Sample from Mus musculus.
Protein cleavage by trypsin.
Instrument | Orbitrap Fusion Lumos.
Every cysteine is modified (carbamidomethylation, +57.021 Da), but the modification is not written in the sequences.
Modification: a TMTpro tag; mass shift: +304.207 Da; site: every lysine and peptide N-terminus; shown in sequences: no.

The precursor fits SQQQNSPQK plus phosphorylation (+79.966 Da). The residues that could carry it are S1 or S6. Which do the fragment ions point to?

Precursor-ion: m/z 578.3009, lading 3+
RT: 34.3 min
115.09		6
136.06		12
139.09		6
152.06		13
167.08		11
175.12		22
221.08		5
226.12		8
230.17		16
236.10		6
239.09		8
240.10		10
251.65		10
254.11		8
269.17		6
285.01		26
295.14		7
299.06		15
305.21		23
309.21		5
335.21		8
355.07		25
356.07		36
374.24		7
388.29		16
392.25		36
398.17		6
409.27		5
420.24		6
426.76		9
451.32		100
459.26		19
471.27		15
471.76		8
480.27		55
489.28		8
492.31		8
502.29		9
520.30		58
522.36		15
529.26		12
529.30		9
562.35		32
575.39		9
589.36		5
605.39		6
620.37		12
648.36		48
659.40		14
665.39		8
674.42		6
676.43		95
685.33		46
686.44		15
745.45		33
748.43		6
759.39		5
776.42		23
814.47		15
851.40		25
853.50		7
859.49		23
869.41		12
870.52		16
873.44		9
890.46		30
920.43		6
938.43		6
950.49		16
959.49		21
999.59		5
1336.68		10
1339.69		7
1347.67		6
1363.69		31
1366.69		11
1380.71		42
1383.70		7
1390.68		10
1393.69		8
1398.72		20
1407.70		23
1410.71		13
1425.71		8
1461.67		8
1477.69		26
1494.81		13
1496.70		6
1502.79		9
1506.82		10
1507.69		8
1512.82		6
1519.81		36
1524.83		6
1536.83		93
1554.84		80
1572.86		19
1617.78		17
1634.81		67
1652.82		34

For b(1) at 392.25, b(2) at 520.30 and b(3) at 648.36, S6 gives a match and placement on S1 gives none. The modification resides on S6; written in full, SQQQNS(ph)PQK.

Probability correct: 99%
Peaks accounted for:
- 451.32: y(1)
- 676.43: y(3)
- 392.25: b(1)
- 520.30: b(2)
- 648.36: b(3)
- 776.42: b(4)
- 890.46: b(5)
- 562.35: y(2)-NH3
- 659.40: y(3)-NH3
- 745.45: y(4)-H3PO4
- 859.49: y(5)-H3PO4
- 502.29: b(2)-H2O
- 759.39: b(4)-NH3
- 873.44: b(5)-NH3
- 959.49: b(6)-H3PO4
- 492.31: a(2)
- 620.37: a(3)
- 748.43: a(4)
- 305.21: tag ion